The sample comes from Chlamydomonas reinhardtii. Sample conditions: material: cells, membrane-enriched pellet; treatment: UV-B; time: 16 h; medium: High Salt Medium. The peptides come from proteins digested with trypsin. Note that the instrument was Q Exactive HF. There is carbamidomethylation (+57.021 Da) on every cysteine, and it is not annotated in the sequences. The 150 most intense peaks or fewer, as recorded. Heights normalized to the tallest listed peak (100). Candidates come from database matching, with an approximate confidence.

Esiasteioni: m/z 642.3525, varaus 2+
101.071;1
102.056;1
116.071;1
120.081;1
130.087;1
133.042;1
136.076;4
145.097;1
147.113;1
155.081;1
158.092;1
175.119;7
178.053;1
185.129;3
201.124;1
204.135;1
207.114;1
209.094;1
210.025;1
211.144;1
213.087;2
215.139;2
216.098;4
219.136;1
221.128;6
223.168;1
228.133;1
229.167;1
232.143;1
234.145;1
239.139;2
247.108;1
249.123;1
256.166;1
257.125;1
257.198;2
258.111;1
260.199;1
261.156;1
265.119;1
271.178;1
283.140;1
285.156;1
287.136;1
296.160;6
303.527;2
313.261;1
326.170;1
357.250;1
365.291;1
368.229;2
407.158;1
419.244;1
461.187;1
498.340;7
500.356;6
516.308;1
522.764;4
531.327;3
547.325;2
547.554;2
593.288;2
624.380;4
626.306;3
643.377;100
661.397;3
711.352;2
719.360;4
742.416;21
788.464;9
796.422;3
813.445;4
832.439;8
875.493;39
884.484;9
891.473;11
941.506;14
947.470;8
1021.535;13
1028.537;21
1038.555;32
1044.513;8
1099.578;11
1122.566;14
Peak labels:
m/z 102.056: imm E
m/z 158.092: y1-NH3+
m/z 175.119: y1+
m/z 185.129: b2+
m/z 216.098: internal ASG
m/z 256.166: b3+
m/z 287.136: internal AASG
m/z 742.416: y6+
m/z 796.422: y7-NH3+
m/z 813.445: y7+
m/z 884.484: y8+
m/z 941.506: y9+
m/z 1028.537: y10+
m/z 1099.578: y11+
Peptide: LAASGAAPELLDR
Estimated confidence: near certain, 99%
Matched intensity: 23%
Bonds covered: 7 of 12
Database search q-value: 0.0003
Species: Chlamydomonas reinhardtii